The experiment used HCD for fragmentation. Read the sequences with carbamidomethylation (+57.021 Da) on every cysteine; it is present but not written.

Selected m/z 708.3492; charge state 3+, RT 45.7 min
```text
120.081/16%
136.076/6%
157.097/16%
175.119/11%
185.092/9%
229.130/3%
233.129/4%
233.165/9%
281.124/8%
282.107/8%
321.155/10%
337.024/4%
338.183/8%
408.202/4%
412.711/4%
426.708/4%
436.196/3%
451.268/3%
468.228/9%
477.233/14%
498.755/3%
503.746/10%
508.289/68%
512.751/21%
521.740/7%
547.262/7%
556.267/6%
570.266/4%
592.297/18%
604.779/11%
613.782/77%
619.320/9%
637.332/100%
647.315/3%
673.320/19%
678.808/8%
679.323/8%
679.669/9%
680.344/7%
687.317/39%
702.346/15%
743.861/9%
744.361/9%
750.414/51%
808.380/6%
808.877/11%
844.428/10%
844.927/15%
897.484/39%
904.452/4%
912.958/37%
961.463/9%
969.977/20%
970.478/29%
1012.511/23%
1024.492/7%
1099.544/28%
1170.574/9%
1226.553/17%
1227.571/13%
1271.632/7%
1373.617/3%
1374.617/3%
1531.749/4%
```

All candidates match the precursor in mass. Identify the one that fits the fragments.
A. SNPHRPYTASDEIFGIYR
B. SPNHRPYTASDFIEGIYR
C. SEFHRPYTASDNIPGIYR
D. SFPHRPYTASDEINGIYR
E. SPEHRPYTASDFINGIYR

B fits best. Matched b and y ions stand at 23 for A, 29 for B, 5 for C, 5 for D and 7 for E.

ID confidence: 99%
Fragment annotation: y1 175.119; y2 338.183; y3 451.268; y4 508.289; y5 637.332; y6 750.414; y7 897.484; y8 1012.511; y9 1099.544; y10 1170.574; y11 1271.632; y13 1531.749; y14++ 844.428; y15++ 912.958; y16++ 969.977; b2 185.092; b4 436.196; b5 592.297; b7++ 426.708; b8++ 477.233; b9 1024.492; b9++ 512.751; b10++ 556.267; b11 1226.553; b11++ 613.782; b12 1373.617; b12++ 687.317; b13++ 743.861; b14++ 808.380; y2-NH3 321.155; y5-H2O 619.320; y15-NH3++ 904.452; y16-NH3++ 961.463; b3-H2O 281.124; b3-NH3 282.107; b8-H2O++ 468.228; b9-H2O++ 503.746; b10-H2O++ 547.262; b11-H2O++ 604.779; b12-NH3++ 678.808; a2 157.097; a4 408.202; prec-H2O+++ 702.346; imm F 120.081; imm Y 136.076; b13++ iso1 744.361; b14++ iso1 808.877; y14++ iso1 844.927; y16++ iso1 970.478; b12 iso1 1374.617